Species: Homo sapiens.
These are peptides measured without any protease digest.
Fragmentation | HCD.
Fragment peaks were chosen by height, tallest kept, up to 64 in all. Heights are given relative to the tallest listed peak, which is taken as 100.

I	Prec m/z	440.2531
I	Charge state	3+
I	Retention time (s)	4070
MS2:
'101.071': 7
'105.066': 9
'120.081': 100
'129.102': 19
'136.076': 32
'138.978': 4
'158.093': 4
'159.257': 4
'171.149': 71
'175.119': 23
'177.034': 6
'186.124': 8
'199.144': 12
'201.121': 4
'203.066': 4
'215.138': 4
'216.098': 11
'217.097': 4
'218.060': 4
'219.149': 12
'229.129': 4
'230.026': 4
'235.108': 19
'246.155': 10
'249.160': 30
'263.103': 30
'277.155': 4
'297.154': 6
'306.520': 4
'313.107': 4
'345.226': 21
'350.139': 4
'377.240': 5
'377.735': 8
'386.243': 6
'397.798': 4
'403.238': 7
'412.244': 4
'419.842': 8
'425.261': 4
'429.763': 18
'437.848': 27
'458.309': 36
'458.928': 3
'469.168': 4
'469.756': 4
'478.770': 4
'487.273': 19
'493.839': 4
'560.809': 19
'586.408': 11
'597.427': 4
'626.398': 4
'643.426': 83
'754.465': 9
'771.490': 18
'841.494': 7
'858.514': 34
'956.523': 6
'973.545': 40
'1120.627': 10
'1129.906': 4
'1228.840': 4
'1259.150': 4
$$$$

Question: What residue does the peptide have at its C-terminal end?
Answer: R = arginine.

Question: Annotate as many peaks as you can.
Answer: {"175.12": "y(1)", "246.16": "y(2)", "345.23": "y(3)", "458.31": "y(4)", "586.41": "y(5)", "643.43": "y(6)", "771.49": "y(7)", "386.24": "y(7)^2+", "858.51": "y(8)", "429.76": "y(8)^2+", "973.55": "y(9)", "487.27": "y(9)^2+", "1120.63": "y(10)", "560.81": "y(10)^2+", "199.14": "b(2)", "158.09": "y(1)-NH3", "229.13": "y(2)-NH3", "626.40": "y(6)-NH3", "754.47": "y(7)-NH3", "377.74": "y(7)-NH3^2+", "841.49": "y(8)-NH3", "956.52": "b(9)-H2O", "478.77": "b(9)-H2O^2+", "171.15": "a(2)", "186.12": "GK internal", "203.07": "DS internal", "216.10": "SQ internal", "235.11": "FD-CO internal", "263.10": "FD internal", "101.07": "immonium Q", "120.08": "immonium F"}

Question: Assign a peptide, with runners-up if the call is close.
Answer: VVFDSQGKLVAR - 0.99

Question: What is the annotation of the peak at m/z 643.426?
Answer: At m/z 643.426 the ion is y(6), which denotes the last 6 residues (GKLVAR), charge 1+.